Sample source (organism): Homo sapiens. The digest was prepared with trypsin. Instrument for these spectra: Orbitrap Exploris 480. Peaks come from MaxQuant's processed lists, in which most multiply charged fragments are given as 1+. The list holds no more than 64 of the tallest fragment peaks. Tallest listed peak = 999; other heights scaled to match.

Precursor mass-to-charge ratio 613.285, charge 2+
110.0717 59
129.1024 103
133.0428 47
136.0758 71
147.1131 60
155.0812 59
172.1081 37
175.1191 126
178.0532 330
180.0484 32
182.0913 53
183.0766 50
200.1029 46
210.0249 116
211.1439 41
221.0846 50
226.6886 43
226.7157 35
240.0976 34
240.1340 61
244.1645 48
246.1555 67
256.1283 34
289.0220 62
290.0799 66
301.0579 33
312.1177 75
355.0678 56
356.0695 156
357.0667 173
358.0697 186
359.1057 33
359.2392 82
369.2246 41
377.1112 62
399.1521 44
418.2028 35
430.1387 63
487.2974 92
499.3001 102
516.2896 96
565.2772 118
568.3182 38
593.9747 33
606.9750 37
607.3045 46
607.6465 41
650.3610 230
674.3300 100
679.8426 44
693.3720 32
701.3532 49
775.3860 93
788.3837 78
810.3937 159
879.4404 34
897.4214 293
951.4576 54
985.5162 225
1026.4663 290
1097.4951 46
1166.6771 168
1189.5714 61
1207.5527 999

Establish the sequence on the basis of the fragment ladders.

A neutral mass of 1224.555 Da follows from the precursor at m/z 613.285 with charge 2+.

y series (read from the C-terminus; start 19.018, water plus a proton):
y1 175.1191: +156.1013 = R
y2 246.1555: +71.0364 = A
y3 359.2392: +113.0837 = L/I
y4 487.2974: +128.0582 = Q
y5 650.3610: +163.0636 = Y
y6 810.3937: +160.0327 = C(+57.02)
y7 897.4214: +87.0277 = S
y8 1026.4663: +129.0449 = E
y9 1097.4951: +71.0288 = A
From the last y ion to the whole peptide (MH+): 128.07 = Q

This spectrum was matched to QAESC(cam)YQLAR, which has a computed mass of 1224.556 Da. The ladders do not distinguish L from I.

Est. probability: 0.99
Annotated peaks:
- 133.0428: immonium C(cam)
- 136.0758: immonium Y
- 172.1081: a2
- 175.1191: y1
- 182.0913: b2-H2O
- 183.0766: b2-NH3
- 200.1029: b2
- 246.1555: y2
- 312.1177: b3-NH3
- 359.2392: y3
- 377.1112: int ESC(cam)
- 399.1521: b4-NH3
- 487.2974: y4
- 650.3610: y5
- 810.3937: y6
- 897.4214: y7
- 1026.4663: y8
- 1097.4951: y9